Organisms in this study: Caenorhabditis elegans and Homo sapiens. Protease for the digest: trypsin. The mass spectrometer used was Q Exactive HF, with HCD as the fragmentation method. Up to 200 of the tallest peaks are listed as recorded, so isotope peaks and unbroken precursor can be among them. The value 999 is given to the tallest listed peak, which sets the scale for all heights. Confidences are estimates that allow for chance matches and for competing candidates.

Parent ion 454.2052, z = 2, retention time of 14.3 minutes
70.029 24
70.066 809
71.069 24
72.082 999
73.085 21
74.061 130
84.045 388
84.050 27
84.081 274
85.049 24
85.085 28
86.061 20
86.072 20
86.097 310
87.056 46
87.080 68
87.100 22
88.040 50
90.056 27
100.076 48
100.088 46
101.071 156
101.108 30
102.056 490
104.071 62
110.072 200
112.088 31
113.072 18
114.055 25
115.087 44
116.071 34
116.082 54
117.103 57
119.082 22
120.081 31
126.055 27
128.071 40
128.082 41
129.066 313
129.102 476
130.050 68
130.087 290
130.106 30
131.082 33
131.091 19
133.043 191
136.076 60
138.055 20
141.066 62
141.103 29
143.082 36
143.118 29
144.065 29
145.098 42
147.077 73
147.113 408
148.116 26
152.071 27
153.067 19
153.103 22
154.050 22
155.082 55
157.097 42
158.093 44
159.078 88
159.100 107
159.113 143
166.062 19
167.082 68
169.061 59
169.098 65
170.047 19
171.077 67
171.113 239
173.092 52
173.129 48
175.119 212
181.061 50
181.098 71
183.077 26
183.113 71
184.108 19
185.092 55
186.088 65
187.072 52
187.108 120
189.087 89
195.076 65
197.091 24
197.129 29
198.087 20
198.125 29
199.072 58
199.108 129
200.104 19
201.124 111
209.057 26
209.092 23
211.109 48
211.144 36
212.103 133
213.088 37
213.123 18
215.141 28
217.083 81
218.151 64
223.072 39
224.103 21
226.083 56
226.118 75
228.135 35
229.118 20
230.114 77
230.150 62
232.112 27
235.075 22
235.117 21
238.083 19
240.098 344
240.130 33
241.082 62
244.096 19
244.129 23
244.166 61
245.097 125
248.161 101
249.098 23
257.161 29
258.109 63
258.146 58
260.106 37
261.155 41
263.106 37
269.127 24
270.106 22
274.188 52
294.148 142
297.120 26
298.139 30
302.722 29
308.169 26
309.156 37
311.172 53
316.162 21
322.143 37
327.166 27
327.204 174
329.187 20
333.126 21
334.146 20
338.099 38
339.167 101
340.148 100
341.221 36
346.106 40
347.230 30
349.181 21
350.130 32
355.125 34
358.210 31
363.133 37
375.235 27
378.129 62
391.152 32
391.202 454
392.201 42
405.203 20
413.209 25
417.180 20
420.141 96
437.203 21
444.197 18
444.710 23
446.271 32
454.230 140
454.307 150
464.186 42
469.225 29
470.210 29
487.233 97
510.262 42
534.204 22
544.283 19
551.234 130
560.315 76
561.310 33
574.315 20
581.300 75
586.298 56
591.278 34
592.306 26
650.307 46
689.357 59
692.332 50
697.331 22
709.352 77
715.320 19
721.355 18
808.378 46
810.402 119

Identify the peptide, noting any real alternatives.
EQVC(+57.02)PM(+15.99)K
Probability: 99%

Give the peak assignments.
70.066 is immonium P, 71.069 is immonium P isotope, 72.082 is immonium V, 73.085 is immonium V isotope, 84.045 is immonium E-H2O, 84.081 is immonium K-NH3, 85.049 is immonium E-H2O isotope, 85.085 is immonium K-NH3 isotope, 101.071 is immonium Q, 101.108 is immonium K, 102.056 is a1, 129.102 is y1-H2O, 130.087 is y1-NH3, 130.106 is y1-H2O isotope, 131.091 is y1-NH3 isotope, 133.043 is immonium C(cam), 147.113 is y1, 148.116 is y1 isotope, 230.114 is a2, 230.150 is y2-CH4SO, 240.098 is b2-H2O, 241.082 is b2-NH3, 258.109 is b2, 294.148 is y2, 327.204 is y3-CH4SO, 339.167 is b3-H2O, 340.148 is b3-NH3, 391.202 is y3, 487.233 is y4-CH4SO, 534.204 is y4-NH3, 551.234 is y4, 650.307 is y5

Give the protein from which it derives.
ABC transporter domain-containing protein (abcf-2, G5EFG4, Caenorhabditis elegans), residues 507 to 513; number of other genes with the same peptide: 1.